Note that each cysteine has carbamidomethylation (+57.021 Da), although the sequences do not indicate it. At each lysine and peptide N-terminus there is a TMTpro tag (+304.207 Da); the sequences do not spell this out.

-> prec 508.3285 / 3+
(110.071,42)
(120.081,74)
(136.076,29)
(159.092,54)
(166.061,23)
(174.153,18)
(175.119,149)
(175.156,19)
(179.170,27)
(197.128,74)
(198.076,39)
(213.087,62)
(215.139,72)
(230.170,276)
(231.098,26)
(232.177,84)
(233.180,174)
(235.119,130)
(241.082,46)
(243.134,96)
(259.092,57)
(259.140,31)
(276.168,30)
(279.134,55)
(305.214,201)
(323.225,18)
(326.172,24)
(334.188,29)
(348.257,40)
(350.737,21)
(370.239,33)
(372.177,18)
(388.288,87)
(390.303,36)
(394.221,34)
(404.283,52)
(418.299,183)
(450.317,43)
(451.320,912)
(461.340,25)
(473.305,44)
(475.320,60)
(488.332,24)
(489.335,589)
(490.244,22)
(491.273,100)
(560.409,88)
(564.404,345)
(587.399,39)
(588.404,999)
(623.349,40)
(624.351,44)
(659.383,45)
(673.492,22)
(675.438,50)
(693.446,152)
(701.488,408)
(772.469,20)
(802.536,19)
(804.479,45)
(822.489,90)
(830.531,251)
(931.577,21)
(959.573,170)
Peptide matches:
1. LAVLEEIK [0.99]
Modifications: only the fixed ones
Theoretical neutral mass: 1521.9627 Da
Precursor error: +0.6 ppm
Share of listed intensity explained: 69%
Bonds covered: 7 of 7
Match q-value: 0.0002
Protein's organism: Rattus norvegicus
Observed mass: 1521.964 Da
Fragment assignments: int(LE-CO) = 215.139 | int(EE-CO) = 231.098 | int(EE-H2O) = 241.082 | int(LE) = 243.134 | int(EE) = 259.092 | intact tag = 305.214 | int(LEE) = 372.177 | a_1 = 390.303 | b_1 = 418.299 | y_1 = 451.320 | a_2 = 461.340 | b_2 = 489.335 | a_3 = 560.409 | y_2 = 564.404 | b_3 = 588.404 | a_4 = 673.492 | y_3-H2O = 675.438 | y_3 = 693.446 | b_4 = 701.488 | a_5 = 802.536 | y_4-H2O = 804.479 | y_4 = 822.489 | b_5 = 830.531 | a_6 = 931.577 | b_6 = 959.573

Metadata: organism=Rattus norvegicus. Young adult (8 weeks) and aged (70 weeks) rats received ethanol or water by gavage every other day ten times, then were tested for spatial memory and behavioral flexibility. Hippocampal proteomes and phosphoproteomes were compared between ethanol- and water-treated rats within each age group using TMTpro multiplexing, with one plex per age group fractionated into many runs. Sample details: material: hippocampus; time: aged (70 weeks old at start); tmt mix: ethanol gavage and water gavage rats; fraction: 8. Proteins were proteolysed with trypsin. What were the spectra measured on? Q Exactive HF.